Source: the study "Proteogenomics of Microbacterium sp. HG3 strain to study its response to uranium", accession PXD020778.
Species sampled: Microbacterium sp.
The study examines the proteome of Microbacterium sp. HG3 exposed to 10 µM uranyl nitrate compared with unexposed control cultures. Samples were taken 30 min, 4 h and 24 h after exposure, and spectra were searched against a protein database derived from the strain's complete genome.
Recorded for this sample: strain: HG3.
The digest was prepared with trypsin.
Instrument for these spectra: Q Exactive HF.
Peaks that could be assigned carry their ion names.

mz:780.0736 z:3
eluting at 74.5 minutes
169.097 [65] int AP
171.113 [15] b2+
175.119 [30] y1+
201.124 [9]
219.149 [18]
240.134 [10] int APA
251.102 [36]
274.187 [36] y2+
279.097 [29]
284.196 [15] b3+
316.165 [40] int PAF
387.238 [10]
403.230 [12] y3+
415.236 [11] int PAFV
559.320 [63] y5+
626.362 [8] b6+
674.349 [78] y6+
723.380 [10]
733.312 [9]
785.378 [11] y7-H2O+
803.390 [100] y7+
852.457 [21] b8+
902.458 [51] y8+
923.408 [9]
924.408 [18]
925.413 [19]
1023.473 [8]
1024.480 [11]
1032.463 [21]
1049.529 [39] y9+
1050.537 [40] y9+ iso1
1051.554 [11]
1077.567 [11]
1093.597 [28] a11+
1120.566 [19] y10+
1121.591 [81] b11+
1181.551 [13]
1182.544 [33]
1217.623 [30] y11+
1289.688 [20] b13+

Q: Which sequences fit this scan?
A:
- GLLDARPEPTAPAFVEN[Deamidated]GVEVR (99%)

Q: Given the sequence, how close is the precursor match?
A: Theoretical m/z 780.0728; mass error +1.1 ppm.